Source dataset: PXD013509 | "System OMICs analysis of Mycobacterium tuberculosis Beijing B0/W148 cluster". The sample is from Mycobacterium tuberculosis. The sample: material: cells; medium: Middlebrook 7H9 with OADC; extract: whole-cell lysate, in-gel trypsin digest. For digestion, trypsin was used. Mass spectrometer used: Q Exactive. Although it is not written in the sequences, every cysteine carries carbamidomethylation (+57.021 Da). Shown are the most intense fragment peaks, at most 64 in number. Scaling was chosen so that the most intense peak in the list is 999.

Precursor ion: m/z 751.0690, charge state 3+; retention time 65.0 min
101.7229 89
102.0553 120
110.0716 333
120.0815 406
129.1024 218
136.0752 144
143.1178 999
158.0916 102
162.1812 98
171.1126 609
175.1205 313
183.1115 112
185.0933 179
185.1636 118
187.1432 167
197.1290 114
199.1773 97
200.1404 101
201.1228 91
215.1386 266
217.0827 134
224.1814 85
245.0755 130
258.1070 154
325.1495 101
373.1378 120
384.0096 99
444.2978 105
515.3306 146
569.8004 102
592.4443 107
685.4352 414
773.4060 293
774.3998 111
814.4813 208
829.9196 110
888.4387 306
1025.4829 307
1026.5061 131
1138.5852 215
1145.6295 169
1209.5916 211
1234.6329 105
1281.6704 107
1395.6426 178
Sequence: KFDVIESTVSPSFEGIAAVVR
P(correct): 90%
Not ruled out: -
Calculated monoisotopic mass: 2250.1896 Da
Precursor error: -2.0 ppm
Bonds covered: 6 of 20
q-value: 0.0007
Source protein: Uncharacterized protein Rv2226 (Rv2226, P9WLH9)
Protein's organism: Mycobacterium tuberculosis
Measured neutral mass: 2250.185 Da
Marked peaks: y7 685.4352 | F immonium 120.0815 | y1 175.1205 | y8 814.4813 | y11 1145.6295 | y5 515.3306 | E immonium 102.0553 | y4 444.2978 | y1-NH3 158.0916